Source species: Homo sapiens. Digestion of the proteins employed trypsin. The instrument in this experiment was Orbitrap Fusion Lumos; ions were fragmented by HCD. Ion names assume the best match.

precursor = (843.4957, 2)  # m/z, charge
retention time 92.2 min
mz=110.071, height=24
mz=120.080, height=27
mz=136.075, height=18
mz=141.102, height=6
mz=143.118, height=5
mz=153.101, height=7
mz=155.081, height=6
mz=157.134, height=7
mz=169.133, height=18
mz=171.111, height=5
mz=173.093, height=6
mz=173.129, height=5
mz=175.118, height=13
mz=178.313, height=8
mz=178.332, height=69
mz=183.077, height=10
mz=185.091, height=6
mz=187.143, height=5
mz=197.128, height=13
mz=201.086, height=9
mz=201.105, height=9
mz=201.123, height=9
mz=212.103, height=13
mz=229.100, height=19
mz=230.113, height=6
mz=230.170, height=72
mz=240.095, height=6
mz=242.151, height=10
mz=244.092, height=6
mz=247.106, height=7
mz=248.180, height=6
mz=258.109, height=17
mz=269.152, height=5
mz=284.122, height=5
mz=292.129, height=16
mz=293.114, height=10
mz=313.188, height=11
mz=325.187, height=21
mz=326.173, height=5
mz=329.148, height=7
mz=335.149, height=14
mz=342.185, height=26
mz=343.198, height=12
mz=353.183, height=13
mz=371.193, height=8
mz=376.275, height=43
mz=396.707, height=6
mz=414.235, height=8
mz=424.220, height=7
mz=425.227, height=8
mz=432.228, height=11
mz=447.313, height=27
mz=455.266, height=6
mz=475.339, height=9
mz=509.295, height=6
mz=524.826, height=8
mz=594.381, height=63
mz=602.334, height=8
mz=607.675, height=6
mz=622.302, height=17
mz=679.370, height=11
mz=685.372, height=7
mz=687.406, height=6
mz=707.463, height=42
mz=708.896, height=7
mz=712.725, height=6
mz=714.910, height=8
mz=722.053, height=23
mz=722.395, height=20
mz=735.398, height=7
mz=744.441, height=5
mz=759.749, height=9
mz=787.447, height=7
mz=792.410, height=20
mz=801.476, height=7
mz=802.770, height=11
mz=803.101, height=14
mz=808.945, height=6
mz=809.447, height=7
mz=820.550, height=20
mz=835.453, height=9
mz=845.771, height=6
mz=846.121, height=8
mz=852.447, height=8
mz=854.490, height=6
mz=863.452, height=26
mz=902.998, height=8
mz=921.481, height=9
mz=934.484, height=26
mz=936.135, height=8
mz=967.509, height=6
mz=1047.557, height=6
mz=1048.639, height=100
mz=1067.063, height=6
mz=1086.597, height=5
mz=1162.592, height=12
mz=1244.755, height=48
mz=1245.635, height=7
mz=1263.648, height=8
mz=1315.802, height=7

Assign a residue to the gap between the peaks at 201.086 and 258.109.
Subtraction gives 57.023, which matches the residue mass of glycine (G) (57.021).

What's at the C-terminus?
Lysine (K)

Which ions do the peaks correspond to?
376.28 y1 +K(+229.16) | 447.31 y2 +A | 594.38 y3 +F | 707.46 y4 +I | 820.55 y5 +I | 1048.64 y7 +PM | 524.83 y7^2 | 1244.76 y9 +PV | 1315.80 y10 +A | 201.09 b2 +EA | 258.11 b3 +G | 371.19 b4 +L | 735.40 b8 | 183.08 b2-H2O | 240.10 b3-H2O | 353.18 b4-H2O | 424.22 b5-H2O | 173.09 a2 | 230.11 a3 | 343.20 a4 | 242.15 internal AGL | 313.19 internal AGLA | 342.19 internal PMI | 455.27 internal PMII | 602.33 internal PMIIF | 120.08 immonium F | 230.17 tag ion

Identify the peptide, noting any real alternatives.
#1 EAGLAPVPMIIFAK(+229.16) (0.99)